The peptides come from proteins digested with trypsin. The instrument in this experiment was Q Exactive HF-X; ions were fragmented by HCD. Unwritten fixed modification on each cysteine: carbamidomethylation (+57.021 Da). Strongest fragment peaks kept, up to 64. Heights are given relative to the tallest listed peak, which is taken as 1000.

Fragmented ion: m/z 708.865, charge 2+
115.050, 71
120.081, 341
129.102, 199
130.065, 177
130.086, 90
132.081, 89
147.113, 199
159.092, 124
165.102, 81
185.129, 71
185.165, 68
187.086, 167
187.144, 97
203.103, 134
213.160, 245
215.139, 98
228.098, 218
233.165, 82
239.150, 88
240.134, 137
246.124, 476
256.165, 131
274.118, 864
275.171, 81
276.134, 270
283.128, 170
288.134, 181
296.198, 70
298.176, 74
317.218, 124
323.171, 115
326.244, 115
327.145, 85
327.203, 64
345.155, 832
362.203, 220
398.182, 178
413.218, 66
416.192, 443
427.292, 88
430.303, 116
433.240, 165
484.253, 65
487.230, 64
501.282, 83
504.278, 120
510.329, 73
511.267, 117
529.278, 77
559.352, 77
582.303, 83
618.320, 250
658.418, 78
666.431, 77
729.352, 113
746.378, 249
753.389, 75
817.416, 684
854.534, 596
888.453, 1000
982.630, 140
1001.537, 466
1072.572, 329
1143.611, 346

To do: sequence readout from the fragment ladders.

The neutral mass is 1415.715 Da for the 2+ precursor at m/z 708.865.

From a start of water plus a proton (19.018), the y ions read from the C-terminal end:
y1 147.113: +128.095 = K
y 275.171: +128.058 = maybe Q, or A + G; order not shown
y 362.203: +87.032 = S
y 433.240: +71.037 = A
y 504.278: +71.038 = A
y 618.320: +114.042 = N
y 746.378: +128.058 = Q
y 817.416: +71.038 = A
y 888.453: +71.037 = A
y 1001.537: +113.084 = L/I
y 1072.572: +71.035 = A
y 1143.611: +71.039 = A
The last y ion falls 273.11 short of MH+, which corresponds to maybe C(+57.02) + L/I, or S + W; order not shown

Reading the b ions from the N-terminus, with a proton (1.007) as the start:
b2 274.118: +273.111 = maybe C(+57.02) + L/I, or S + W; order not shown
b3 345.155: +71.037 = A
b4 416.192: +71.037 = A
b5 529.278: +113.086 = L/I

Partial sequence: [273.111 Da]AALAAQNAAS[128.058 Da]K. Mass does not tell L from I, so L stands for either.

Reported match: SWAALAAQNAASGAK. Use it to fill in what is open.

273.111: SW, 273.111 by calculation
128.058: GA, 128.059 by calculation
Whole peptide: calculated 1415.716 Da, measured 1415.715.

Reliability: confident, 99%
Annotated peaks: y1-H2O (129.102), y1-NH3 (130.086), y1 (147.113), imm(W) (159.092), internal-AL (185.129), a2 (246.124), internal-AAL (256.165), b2 (274.118), y3 (275.171), b3-H2O (327.145), internal-AALA (327.203), b3 (345.155), y4 (362.203), b4-H2O (398.182), b4 (416.192), y5 (433.240), a5 (501.282), y6 (504.278), b5-H2O (511.267), b5 (529.278), b6-H2O (582.303), y7 (618.320), y8-NH3 (729.352), y8 (746.378), y9 (817.416), y10 (888.453), y11 (1001.537), y12 (1072.572), y13 (1143.611)